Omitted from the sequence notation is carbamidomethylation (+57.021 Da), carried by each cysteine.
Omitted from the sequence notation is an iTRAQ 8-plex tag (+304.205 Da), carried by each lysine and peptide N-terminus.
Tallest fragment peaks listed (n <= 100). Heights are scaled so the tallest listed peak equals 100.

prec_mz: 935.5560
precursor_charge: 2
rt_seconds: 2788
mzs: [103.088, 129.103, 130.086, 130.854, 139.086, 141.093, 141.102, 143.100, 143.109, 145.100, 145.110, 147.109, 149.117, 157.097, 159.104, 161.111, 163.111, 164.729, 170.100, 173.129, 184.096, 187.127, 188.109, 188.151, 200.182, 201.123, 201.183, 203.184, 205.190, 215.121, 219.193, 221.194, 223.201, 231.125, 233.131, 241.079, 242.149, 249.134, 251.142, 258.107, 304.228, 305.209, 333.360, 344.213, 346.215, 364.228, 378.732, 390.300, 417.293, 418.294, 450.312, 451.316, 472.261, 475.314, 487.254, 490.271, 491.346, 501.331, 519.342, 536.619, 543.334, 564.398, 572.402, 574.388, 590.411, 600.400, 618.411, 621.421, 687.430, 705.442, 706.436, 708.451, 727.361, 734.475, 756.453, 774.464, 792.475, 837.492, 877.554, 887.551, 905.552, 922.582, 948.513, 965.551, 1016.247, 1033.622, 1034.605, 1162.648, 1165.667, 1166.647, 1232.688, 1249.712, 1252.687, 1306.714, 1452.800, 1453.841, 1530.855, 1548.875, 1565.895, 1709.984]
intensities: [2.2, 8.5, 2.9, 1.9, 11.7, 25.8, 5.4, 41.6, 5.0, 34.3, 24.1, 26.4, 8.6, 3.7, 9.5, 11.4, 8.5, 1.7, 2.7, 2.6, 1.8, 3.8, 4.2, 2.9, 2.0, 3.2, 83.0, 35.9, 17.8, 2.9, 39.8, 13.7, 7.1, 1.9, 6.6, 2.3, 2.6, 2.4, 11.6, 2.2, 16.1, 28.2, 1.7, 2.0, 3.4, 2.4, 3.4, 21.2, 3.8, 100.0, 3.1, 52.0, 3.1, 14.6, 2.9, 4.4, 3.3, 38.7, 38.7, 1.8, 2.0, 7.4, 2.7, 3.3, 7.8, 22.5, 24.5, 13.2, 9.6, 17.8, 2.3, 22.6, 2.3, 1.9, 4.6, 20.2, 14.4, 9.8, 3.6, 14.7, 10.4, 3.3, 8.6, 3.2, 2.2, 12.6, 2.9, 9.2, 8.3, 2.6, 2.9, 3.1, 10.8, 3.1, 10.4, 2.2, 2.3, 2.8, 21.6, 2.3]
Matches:
1. LTVSSLQESGLK: very strong
PTMs: only the fixed ones
Molecular formula: C68[13C]14H144N20[15N]2O26
Precursor error: -3.1 ppm
Intensity explained: 47%
Bonds covered: 11 of 11
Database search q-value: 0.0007
Protein's organism: Homo sapiens
Observed mass: 1869.097 Da
Peak annotations:
- b(1), 418.29
- y(1), 451.32
- b(2)-18, 501.33
- b(2), 519.34
- intact tag, 305.21
- b(3), 618.41
- y(4), 708.45
- b(3)-18, 600.40
- a(1), 390.30
- b(5)-18, 774.46
- b(4), 705.44
- b(6)-18, 887.55
- b(5), 792.48
- y(3), 621.42
- b(7), 1033.62
- y(9), 1252.69
- y(11), 1452.80
- b(6), 905.55
- y(5), 837.49
- b(4)-18, 687.43
- b(8), 1162.65
- y(8), 1165.67
- a(3), 590.41
- y(2), 564.40
- a(2), 491.35
- y(6), 965.55
- TV internal, 201.12
- b(10), 1306.71
- TV-28 internal, 173.13
- LQ internal, 242.15
- QE internal, 258.11

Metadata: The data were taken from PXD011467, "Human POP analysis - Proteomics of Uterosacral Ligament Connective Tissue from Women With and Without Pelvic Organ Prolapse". The specimen is from Homo sapiens. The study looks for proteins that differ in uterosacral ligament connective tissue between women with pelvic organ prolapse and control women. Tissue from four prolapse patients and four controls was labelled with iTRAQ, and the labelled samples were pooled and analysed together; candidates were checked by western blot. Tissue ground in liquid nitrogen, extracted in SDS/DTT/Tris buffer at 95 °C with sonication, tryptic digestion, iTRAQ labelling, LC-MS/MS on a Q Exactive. The sample: material: uterosacral ligament connective tissue. Peptides were generated by digestion with trypsin. The mass spectrometer was Q Exactive.